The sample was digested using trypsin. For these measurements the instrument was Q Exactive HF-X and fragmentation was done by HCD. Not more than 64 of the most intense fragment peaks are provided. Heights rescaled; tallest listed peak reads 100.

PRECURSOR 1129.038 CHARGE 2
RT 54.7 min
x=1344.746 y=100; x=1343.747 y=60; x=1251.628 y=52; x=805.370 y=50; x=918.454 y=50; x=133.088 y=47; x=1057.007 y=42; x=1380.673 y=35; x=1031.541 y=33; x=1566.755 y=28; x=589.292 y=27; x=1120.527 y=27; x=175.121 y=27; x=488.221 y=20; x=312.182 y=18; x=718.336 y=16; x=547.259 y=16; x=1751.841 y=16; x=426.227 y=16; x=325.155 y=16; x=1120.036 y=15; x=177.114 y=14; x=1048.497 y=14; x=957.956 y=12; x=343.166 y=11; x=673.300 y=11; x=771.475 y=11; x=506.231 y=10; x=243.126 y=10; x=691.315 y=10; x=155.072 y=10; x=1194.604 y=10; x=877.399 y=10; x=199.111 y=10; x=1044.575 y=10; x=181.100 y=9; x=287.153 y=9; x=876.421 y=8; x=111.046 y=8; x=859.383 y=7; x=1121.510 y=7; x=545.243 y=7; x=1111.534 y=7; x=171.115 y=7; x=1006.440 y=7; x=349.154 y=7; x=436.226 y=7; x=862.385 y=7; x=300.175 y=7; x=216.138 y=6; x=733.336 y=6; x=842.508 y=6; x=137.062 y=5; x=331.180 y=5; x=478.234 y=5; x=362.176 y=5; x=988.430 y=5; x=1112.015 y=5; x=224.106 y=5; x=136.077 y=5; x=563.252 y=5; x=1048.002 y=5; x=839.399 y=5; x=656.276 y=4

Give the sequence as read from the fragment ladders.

At charge 2+, a precursor m/z of 1129.038 gives a neutral mass of 2256.061 Da.

The y series goes from the C-terminus, and its starting value is water plus a proton (19.018):
y1 175.121: +156.103 = R
y2 312.182: +137.061 = H
y3 426.227: +114.045 = N
y4 589.292: +163.065 = Y
y5 718.336: +129.044 = E
y6 805.370: +87.034 = S
y7 918.454: +113.084 = L/I
y8 1031.541: +113.087 = L/I
y9 1194.604: +163.063 = Y
y10 1251.628: +57.024 = G
y11 1380.673: +129.045 = E
y12 1566.755: +186.082 = W
y14 1751.841: +185.086 = a gap that fits A + N, or G + Q (order open)
Final y -> MH+: 505.23 = a gap of unknown composition

In the b series, reading runs from the N-terminus and begins at a proton (1.007):
b 343.166: +342.159 = a gap of unknown composition
b 506.231: +163.065 = Y
b 563.252: +57.021 = G
b 691.315: +128.063 = Q
b 877.399: +186.084 = W
b 1006.440: +129.041 = E

That gives (342.159 Da)YGQWEGYLLSEYNHR; these steps do not settle the rest. Any L could be I.

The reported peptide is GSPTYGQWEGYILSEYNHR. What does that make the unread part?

The gap of 342.159 is GSPT, calculated 342.154.
Peptide mass: 2256.024 Da (calculated).

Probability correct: 99%
Peak annotations: 136.077 (immonium Y), 171.115 (int(PT-CO)), 175.121 (y1), 181.100 (int(PT-H2O)), 199.111 (int(PT)), 224.106 (b3-H2O), 312.182 (y2), 325.155 (b4-H2O), 343.166 (b4), 349.154 (int(YGQ)), 362.176 (int(PTY)), 426.227 (y3), 478.234 (a5), 488.221 (b5-H2O), 506.231 (b5), 545.243 (b6-H2O), 547.259 (int(PTYGQ)), 563.252 (b6), 589.292 (y4), 673.300 (b7-H2O), 691.315 (b7), 718.336 (y5), 733.336 (int(PTYGQW)), 805.370 (y6), 839.399 (y13-NH3++), 859.383 (b8-H2O), 876.421 (y14++), 877.399 (b8), 918.454 (y7), 957.956 (y15++), 988.430 (b9-H2O), 1006.440 (b9), 1031.541 (y8), 1048.002 (y17-H2O++), 1048.497 (y17-NH3++), 1057.007 (y17++), 1120.036 (prec-H2O++), 1120.527 (prec-NH3++), 1194.604 (y9), 1251.628 (y10), 1380.673 (y11), 1566.755 (y12), 1751.841 (y14)